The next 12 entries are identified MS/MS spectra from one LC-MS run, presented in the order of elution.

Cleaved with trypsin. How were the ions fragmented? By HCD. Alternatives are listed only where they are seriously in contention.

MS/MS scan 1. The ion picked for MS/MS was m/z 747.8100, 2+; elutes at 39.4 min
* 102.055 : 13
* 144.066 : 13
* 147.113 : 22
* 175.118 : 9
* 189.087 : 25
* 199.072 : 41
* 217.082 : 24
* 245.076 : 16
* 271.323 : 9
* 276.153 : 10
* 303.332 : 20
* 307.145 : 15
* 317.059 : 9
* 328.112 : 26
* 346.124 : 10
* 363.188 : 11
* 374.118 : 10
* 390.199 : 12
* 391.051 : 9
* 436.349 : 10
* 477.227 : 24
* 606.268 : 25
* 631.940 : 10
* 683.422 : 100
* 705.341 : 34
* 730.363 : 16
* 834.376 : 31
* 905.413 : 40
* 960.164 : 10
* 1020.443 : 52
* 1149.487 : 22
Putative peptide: DTEEDAEVENSEK, 0.99
Peak labels: 102.055 is immonium E; 147.113 is y1; 189.087 is a2; 199.072 is b2-H2O; 217.082 is b2; 245.076 is internal-ED; 276.153 is y2; 328.112 is b3-H2O; 346.124 is b3; 363.188 is y3; 374.118 is internal-EED; 477.227 is y4; 606.268 is y5; 705.341 is y6; 834.376 is y7; 905.413 is y8; 1020.443 is y9; 1149.487 is y10

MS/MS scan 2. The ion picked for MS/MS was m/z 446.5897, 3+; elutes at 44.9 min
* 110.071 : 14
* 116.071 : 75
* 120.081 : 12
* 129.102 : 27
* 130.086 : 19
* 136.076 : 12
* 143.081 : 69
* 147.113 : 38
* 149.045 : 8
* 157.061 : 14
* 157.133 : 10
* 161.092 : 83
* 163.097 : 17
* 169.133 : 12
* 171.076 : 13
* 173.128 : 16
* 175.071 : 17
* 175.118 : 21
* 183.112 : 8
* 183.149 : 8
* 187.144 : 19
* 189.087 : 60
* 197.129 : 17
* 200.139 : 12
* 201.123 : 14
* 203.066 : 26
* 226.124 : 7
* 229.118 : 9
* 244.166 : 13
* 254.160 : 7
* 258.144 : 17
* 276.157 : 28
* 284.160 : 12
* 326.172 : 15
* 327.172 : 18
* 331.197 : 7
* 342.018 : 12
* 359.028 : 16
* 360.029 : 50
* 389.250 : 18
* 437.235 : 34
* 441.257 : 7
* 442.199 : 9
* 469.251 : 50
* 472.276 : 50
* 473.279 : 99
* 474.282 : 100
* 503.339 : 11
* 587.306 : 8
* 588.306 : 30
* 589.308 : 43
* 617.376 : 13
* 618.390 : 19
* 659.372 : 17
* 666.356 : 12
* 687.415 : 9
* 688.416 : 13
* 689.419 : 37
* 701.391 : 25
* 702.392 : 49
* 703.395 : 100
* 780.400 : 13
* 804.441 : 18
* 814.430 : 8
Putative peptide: RPSQPLNTLSPK, 0.90
Peak labels: 129.102 is y1-H2O; 130.086 is y1-NH3; 147.113 is y1; 226.124 is b4-H2O(2+); 244.166 is y2; 254.160 is b2; 331.197 is y3; 441.257 is a4; 469.251 is b4; 659.372 is y6

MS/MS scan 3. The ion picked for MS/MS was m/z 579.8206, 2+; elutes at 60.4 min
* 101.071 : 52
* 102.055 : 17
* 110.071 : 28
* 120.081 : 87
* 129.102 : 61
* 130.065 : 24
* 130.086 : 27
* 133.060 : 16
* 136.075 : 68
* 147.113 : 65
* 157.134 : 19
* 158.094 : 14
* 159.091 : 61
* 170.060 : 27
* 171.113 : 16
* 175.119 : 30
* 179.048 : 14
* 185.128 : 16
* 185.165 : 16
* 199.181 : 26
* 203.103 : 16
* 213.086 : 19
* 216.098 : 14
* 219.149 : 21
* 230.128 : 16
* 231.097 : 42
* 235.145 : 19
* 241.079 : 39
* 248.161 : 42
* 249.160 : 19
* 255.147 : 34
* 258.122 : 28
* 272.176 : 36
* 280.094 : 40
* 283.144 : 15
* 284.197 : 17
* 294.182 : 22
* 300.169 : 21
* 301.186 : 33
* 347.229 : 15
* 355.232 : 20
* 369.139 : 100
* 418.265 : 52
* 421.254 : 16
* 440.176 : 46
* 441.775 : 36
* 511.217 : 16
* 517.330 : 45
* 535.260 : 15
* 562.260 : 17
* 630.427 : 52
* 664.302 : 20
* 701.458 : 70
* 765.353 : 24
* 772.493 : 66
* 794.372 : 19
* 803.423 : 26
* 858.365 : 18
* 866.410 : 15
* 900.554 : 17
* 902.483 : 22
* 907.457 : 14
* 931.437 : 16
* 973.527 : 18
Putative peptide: EEQAALVAVTK, 0.99
Peak labels: 101.071 is immonium Q; 102.055 is a1; 129.102 is y1-H2O; 130.086 is y1-NH3; 147.113 is y1; 231.097 is a2; 241.079 is b2-H2O; 248.161 is y2; 284.197 is internal-ALV; 347.229 is y3; 355.232 is internal-AALV; 369.139 is b3-H2O; 418.265 is y4; 440.176 is b4-H2O; 441.775 is y9-H2O(2+); 511.217 is b5-H2O; 517.330 is y5; 630.427 is y6; 701.458 is y7; 772.493 is y8; 900.554 is y9

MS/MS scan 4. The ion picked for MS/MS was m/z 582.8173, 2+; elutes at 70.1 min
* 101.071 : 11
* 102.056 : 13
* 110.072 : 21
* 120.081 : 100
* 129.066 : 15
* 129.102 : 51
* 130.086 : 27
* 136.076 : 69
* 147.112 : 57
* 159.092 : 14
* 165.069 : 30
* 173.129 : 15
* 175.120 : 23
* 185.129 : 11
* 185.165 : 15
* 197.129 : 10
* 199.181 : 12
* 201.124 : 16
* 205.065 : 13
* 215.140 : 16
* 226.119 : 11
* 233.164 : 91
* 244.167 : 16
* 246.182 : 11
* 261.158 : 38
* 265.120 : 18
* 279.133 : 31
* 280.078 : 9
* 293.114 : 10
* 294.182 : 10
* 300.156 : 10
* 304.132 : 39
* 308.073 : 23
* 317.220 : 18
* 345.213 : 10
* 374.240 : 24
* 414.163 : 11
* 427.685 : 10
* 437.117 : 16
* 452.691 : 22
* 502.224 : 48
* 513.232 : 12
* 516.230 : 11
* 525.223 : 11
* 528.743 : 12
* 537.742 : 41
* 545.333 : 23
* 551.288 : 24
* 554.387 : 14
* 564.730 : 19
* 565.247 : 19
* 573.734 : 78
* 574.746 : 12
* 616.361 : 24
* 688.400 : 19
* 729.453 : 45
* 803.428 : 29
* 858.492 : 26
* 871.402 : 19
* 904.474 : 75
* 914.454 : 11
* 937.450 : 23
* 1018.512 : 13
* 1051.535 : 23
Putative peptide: IFTDNTVLNK, 0.99
Peak labels: 120.081 is immonium F; 129.102 is y1-H2O; 130.086 is y1-NH3; 147.112 is y1; 233.164 is a2; 261.158 is b2; 374.240 is y3; 688.400 is y6; 803.428 is y7; 904.474 is b8; 1018.512 is b9; 1051.535 is y9

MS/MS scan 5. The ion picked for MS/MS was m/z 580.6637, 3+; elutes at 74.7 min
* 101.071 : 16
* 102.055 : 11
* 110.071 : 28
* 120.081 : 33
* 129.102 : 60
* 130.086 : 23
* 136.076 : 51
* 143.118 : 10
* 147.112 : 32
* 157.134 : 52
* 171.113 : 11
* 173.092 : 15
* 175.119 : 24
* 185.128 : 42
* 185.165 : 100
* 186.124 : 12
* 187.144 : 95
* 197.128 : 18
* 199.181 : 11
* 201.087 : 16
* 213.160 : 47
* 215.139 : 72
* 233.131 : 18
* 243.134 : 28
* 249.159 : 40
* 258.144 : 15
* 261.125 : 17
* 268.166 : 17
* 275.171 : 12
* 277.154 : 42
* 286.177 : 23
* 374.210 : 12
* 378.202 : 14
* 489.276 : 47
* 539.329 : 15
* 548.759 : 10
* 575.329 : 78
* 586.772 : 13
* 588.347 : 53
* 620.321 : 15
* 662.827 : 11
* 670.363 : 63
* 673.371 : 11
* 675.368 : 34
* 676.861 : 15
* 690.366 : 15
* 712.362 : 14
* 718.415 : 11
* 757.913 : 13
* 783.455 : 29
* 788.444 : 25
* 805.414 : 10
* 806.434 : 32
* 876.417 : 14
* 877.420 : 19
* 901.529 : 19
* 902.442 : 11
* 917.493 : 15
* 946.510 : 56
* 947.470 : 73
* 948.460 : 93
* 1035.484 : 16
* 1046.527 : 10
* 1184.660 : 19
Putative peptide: KPSDKPLC[Carbamidomethyl]AIELLQK, 0.90
Peak labels: 101.071 is immonium Q; 102.055 is immonium E; 129.102 is y1-H2O; 130.086 is y1-NH3; 147.112 is y1; 258.144 is y2-NH3; 275.171 is y2; 620.321 is b11(2+); 676.861 is b12(2+); 757.913 is y13(2+); 788.444 is b14-H2O(2+); 806.434 is y14(2+); 1184.660 is y10

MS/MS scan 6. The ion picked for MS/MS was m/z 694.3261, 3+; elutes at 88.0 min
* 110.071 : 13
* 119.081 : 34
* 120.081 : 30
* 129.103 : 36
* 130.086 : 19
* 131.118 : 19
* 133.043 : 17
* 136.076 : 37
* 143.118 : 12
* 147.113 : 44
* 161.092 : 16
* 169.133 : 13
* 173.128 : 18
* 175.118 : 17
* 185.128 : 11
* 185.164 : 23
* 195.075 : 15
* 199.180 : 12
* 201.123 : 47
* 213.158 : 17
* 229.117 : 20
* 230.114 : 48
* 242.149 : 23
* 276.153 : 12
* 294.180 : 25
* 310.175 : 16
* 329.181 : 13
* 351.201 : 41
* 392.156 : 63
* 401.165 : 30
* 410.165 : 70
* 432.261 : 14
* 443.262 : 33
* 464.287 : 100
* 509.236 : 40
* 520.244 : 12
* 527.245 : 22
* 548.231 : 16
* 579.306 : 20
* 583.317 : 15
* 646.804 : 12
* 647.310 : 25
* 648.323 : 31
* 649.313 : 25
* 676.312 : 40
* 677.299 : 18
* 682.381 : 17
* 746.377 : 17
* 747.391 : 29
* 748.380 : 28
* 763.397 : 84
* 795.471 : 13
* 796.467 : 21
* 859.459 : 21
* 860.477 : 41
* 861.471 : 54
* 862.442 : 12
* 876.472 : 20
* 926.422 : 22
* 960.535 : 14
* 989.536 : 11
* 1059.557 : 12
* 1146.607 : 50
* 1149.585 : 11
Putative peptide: TQENC[Carbamidomethyl]GELC[Carbamidomethyl]LLPFKDEK, 0.90
Peak labels: 120.081 is immonium F; 129.103 is y1-H2O; 130.086 is y1-NH3; 133.043 is immonium C(cam); 147.113 is y1; 230.114 is b2; 276.153 is y2; 648.323 is y5-H2O; 649.313 is y5-NH3; 746.377 is y6-NH3; 763.397 is y6; 859.459 is y7-NH3; 876.472 is y7; 926.422 is y15(2+); 1149.585 is y9

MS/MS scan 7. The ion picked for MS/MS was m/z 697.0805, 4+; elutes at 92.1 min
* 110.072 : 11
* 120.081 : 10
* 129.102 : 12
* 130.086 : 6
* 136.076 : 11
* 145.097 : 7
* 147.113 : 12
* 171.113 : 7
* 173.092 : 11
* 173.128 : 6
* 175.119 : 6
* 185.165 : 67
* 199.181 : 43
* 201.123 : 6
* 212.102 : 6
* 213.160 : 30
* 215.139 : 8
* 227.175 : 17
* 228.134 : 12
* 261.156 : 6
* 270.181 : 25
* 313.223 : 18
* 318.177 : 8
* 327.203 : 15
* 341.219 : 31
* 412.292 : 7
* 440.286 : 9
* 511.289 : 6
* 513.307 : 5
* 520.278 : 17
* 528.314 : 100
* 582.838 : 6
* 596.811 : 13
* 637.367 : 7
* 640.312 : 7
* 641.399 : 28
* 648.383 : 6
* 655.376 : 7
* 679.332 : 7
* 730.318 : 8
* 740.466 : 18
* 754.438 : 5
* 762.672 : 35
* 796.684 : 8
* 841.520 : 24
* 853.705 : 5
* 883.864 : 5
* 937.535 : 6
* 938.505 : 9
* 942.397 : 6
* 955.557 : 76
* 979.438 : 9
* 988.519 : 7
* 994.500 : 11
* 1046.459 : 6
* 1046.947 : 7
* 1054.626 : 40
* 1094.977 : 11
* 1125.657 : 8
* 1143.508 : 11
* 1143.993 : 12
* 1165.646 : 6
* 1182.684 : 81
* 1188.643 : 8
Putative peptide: ILTATPPHALFMDC[Carbamidomethyl]THDNETPFEK, 0.90
Peak labels: 110.072 is immonium H; 120.081 is immonium F; 129.102 is y1-H2O; 130.086 is y1-NH3; 147.113 is y1; 199.181 is a2; 227.175 is b2; 520.278 is y4; 730.318 is y18(3+); 762.672 is y19(3+); 853.705 is y22(3+); 942.397 is y15(2+); 979.438 is y8; 1046.459 is y17(2+); 1094.977 is y18(2+); 1143.508 is y19(2+)

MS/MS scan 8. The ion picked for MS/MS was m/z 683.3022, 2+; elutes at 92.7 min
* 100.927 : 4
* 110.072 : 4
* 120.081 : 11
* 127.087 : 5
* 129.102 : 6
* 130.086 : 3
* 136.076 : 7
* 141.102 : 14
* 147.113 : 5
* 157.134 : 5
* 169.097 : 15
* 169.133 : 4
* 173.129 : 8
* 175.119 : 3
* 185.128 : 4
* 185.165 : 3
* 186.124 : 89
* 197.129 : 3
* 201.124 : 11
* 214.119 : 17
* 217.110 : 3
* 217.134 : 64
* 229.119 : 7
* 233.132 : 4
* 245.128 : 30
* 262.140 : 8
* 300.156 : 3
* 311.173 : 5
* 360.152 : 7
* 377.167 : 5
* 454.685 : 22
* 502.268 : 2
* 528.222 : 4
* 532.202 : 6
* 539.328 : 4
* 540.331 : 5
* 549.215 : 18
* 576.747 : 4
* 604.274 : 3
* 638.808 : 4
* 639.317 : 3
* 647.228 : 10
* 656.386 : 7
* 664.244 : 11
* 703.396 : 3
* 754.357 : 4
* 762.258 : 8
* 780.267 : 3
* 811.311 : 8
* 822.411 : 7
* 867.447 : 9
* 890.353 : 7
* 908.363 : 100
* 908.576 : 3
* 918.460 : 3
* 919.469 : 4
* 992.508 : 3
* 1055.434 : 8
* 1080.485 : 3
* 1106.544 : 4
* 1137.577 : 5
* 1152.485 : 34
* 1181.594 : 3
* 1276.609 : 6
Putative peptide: NVPFPFDGDDDK, 0.99
Peak labels: 120.081 is immonium F; 129.102 is y1-H2O; 130.086 is y1-NH3; 147.113 is y1; 169.133 is internal-VP-CO; 186.124 is a2; 197.129 is internal-VP; 214.119 is b2; 217.134 is internal-PF-CO; 245.128 is internal-PF; 262.140 is y2; 311.173 is b3; 360.152 is internal-PFD; 377.167 is y3; 454.685 is y8(2+); 528.222 is y9(2+); 532.202 is internal-PFDGD; 549.215 is y5; 576.747 is y10(2+); 604.274 is internal-PFPFD; 647.228 is internal-PFDGDD; 664.244 is y6; 811.311 is y7; 890.353 is y8-H2O; 908.363 is y8; 1055.434 is y9; 1152.485 is y10

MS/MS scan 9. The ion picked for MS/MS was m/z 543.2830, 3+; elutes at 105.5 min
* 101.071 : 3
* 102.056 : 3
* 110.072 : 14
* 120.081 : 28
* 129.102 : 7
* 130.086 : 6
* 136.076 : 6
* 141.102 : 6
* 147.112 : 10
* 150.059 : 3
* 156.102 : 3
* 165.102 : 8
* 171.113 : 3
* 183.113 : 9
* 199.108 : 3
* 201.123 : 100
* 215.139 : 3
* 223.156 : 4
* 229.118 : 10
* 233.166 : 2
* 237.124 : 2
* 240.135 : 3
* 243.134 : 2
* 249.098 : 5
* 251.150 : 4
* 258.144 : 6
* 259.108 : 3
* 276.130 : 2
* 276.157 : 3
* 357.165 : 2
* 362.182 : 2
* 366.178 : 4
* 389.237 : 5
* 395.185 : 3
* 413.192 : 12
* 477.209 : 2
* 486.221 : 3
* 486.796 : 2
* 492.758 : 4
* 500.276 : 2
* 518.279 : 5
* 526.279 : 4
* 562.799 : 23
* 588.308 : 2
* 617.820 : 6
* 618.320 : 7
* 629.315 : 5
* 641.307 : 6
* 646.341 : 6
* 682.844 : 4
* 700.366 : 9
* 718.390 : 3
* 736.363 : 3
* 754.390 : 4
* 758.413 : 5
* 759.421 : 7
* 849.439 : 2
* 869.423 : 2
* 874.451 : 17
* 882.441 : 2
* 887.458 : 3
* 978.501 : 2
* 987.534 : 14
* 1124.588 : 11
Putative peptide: DLFQHIDIQELEK, 0.99
Peak labels: 101.071 is immonium Q; 102.056 is immonium E; 110.072 is immonium H; 120.081 is immonium F; 129.102 is y1-H2O; 130.086 is y1-NH3; 147.112 is y1; 201.123 is a2; 215.139 is internal-EL-CO; 223.156 is internal-HI-CO; 229.118 is b2; 243.134 is internal-EL; 251.150 is internal-HI; 258.144 is y2-H2O; 276.157 is y2; 366.178 is internal-HID; 389.237 is y3; 413.192 is internal-FQH; 486.221 is internal-DIQE; 500.276 is y4-H2O; 518.279 is y4; 526.279 is internal-LFQH; 562.799 is y9(2+); 617.820 is y10-H2O(2+); 618.320 is y10-NH3(2+); 629.315 is y5-NH3; 641.307 is b5; 646.341 is y5; 700.366 is y11(2+); 736.363 is b6-H2O; 754.390 is b6; 759.421 is y6; 869.423 is b7; 874.451 is y7; 987.534 is y8; 1124.588 is y9

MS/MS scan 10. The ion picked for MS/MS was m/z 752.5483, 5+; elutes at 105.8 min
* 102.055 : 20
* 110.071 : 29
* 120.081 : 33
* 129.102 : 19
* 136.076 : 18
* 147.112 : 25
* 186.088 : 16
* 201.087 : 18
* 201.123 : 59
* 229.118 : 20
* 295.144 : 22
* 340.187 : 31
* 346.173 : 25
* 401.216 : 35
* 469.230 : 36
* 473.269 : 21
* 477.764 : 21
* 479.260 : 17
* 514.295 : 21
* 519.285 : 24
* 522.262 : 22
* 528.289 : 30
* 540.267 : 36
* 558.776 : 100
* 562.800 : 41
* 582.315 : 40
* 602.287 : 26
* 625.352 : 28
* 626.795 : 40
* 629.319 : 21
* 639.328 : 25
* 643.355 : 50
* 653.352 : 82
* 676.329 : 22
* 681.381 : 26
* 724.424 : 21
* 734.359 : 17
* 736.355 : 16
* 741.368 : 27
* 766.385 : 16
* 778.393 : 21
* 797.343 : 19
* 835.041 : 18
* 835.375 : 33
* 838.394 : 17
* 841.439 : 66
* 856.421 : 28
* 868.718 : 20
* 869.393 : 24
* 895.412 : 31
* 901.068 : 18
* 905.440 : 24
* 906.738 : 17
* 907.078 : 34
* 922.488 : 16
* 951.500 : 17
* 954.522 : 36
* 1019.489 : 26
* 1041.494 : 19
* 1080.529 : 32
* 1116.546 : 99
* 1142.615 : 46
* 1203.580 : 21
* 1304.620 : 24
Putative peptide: DILHFTEGQNTLDEHAVDENEVEEVEHDIPER, 0.90
Peak labels: 102.055 is immonium E; 110.071 is immonium H; 120.081 is immonium F; 201.123 is a2; 229.118 is b2; 340.187 is internal-IPE; 401.216 is y3; 479.260 is b4; 514.295 is y4; 626.795 is y10(2+); 629.319 is y5; 676.329 is y11(2+); 766.385 is y6; 797.343 is y20(3+); 835.041 is y21(3+); 835.375 is y21(3+) M+1; 838.394 is b7-H2O; 856.421 is b7; 868.718 is y22(3+); 895.412 is y7; 906.738 is y23(3+); 907.078 is y23(3+) M+1; 1041.494 is b9

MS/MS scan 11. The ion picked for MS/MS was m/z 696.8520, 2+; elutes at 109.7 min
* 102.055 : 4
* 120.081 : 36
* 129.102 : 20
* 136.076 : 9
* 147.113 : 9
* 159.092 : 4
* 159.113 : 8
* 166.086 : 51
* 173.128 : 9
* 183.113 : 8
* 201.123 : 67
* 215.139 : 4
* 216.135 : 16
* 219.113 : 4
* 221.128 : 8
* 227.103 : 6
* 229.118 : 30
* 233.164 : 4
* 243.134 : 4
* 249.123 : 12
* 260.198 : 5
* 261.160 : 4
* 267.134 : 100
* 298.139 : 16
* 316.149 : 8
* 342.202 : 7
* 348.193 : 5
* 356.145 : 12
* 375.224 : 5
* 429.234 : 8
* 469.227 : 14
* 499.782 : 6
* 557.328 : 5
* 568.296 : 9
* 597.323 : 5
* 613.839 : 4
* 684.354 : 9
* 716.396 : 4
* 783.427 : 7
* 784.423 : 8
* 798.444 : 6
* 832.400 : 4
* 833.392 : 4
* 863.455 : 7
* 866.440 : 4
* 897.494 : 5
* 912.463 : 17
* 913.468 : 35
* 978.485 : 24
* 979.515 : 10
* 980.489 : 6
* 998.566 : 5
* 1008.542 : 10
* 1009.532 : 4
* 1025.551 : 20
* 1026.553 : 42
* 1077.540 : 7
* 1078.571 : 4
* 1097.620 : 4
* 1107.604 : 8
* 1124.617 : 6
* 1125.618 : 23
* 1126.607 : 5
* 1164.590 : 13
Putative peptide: DLSVDFNNIDLK, 0.99
Peak labels: 120.081 is immonium F; 129.102 is y1-H2O; 147.113 is y1; 201.123 is a2; 229.118 is b2; 260.198 is y2; 298.139 is b3-H2O; 316.149 is b3; 342.202 is internal-IDL; 375.224 is y3; 716.396 is y6; 863.455 is y7; 978.485 is y8; 1077.540 is y9; 1164.590 is y10

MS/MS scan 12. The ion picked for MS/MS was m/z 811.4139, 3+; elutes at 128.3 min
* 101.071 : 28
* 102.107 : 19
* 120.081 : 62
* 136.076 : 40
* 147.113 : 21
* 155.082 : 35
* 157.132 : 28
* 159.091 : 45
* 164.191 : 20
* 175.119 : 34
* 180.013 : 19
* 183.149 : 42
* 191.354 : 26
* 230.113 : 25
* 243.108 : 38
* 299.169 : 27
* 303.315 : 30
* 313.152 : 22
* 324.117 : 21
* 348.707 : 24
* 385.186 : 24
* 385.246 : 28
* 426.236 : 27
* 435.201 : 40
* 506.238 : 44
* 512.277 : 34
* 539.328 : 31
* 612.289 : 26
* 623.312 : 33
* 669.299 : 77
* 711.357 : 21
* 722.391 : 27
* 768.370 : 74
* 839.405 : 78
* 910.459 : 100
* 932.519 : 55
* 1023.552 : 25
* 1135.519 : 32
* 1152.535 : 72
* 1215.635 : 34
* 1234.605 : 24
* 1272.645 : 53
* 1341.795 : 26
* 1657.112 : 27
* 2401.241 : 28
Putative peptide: GTPGLSGAELANLVNQAAVYAC[Carbamidomethyl]QK, 0.90
Peak labels: 101.071 is immonium Q; 136.076 is immonium Y; 147.113 is y1; 155.082 is internal-PG; 243.108 is internal-NQ; 299.169 is internal-LAN; 313.152 is b4; 426.236 is b5; 435.201 is y3; 506.238 is y4; 623.312 is b8-H2O; 669.299 is y5; 768.370 is y6; 839.405 is y7; 910.459 is y8; 1135.519 is y10-NH3; 1152.535 is y10; 1234.605 is y11-NH3